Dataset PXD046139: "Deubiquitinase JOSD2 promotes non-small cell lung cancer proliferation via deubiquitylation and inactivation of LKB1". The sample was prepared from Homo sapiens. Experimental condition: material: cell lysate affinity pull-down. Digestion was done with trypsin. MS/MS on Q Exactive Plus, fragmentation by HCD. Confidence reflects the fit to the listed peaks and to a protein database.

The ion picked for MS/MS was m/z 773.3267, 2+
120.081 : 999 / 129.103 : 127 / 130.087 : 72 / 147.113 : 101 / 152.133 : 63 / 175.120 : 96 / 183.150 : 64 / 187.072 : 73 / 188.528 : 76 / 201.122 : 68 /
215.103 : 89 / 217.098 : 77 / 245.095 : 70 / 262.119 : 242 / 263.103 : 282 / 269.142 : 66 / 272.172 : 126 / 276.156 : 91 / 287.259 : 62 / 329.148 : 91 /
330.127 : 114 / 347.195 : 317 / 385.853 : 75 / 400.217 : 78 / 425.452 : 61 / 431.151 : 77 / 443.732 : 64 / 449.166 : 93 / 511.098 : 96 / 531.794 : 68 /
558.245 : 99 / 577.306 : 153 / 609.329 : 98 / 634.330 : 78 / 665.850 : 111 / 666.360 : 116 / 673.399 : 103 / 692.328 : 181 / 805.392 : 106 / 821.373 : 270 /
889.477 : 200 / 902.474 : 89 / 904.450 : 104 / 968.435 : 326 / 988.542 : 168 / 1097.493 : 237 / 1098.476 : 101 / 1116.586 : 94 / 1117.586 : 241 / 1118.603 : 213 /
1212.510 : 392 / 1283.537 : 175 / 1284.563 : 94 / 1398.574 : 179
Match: FN[Deamidated]ADEFEDMVAEK
Certainty: very likely
Chemical formula: C67H96N14O26S
Theoretical neutral mass: 1544.6341 Da
Share of listed intensity explained: 53%
Cleavages seen: 11 of 12
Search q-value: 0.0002
Organism: Homo sapiens
Neutral mass: 1544.639 Da
Order not fixed by the main ion series: M9-V10
Explained peaks: Imm-F = 120.08; y10 = 1212.51; y8 = 968.44; y3 = 347.20; b2 = 263.10; y7 = 821.37; y9 = 1097.49; y6 = 692.33; y12 = 1398.57; y11 = 1283.54; y5 = 577.31; y1-18 = 129.10; y1 = 147.11; b4 = 449.17; y2 = 276.16; b4-18 = 431.15; int. N[Deamidated]A = 187.07; y1-17 = 130.09; b2-18 = 245.10